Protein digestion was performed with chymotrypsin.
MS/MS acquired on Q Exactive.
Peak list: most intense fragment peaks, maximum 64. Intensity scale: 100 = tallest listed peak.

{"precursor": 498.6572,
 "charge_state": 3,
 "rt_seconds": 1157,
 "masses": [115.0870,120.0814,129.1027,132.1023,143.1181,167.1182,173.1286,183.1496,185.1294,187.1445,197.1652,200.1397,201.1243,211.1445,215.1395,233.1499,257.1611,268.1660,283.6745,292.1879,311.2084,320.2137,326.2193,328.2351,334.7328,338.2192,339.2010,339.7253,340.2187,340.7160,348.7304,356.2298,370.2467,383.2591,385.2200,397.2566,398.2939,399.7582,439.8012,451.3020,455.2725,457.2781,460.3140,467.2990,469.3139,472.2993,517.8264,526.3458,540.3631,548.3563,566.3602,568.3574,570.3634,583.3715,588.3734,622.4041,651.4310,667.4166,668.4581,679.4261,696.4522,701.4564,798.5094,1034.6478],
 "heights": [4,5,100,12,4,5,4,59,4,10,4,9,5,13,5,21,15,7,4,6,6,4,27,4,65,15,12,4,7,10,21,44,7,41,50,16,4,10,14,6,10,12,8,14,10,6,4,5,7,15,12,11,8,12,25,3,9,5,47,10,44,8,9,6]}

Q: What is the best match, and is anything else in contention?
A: KLRQGLPIGAKVTL
Match confidence: 0.99

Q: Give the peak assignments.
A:
132.1023 → y1
215.1395 → y2-18
233.1499 → y2
257.1611 → int. GAK
268.1660 → int. GLP
283.6745 → b5-17(2+)
292.1879 → b5(2+)
339.2010 → int. PIGA
339.7253 → b6-18(2+)
340.2187 → b6-17(2+)
348.7304 → b6(2+)
356.2298 → int. GAKV
370.2467 → int. IGAK
397.2566 → b7(2+)
399.7582 → y8(2+)
455.2725 → int. LRQG
460.3140 → y4
467.2990 → int. PIGAK
517.8264 → b10(2+)
526.3458 → b4
570.3634 → y6-18
583.3715 → b5
588.3734 → y6
622.4041 → b12-18(2+)
668.4581 → a6
679.4261 → b6-17
696.4522 → b6
701.4564 → y7
798.5094 → y8
1034.6478 → b10